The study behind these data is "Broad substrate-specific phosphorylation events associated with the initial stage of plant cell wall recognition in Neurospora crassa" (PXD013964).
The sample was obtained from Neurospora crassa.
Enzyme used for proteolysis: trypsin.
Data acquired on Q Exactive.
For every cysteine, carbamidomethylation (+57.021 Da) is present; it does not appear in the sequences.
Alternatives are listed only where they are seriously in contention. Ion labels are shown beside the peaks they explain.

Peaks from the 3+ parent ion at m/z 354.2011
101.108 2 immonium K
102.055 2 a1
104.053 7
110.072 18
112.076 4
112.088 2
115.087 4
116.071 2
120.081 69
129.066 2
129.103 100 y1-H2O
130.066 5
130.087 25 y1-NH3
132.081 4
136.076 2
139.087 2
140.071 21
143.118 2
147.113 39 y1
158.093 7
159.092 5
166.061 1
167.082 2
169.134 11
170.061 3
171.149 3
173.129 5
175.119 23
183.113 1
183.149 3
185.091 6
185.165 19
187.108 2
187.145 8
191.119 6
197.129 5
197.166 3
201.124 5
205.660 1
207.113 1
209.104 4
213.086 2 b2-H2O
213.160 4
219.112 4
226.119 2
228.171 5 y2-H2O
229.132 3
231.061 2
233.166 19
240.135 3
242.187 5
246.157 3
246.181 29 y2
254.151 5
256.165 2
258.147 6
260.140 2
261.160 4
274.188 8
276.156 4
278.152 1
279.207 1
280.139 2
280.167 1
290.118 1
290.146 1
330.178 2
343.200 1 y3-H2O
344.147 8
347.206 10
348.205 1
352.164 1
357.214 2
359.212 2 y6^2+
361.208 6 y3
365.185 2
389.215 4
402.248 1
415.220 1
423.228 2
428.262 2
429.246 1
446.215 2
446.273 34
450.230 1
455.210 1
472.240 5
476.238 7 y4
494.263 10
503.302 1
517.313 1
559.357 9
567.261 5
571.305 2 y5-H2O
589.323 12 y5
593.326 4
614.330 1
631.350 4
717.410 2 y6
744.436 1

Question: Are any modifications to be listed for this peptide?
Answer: No, nothing to report.

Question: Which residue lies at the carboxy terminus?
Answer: The residue is lysine (K).

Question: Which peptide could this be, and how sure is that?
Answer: ETLKLDDVK
Chance of being right: 99%
Other candidates: none

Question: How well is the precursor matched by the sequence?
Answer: We calculate m/z 354.2010, so the error is +0.3 ppm.

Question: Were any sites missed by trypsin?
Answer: Yes, 1; the enzyme did not cut after K4.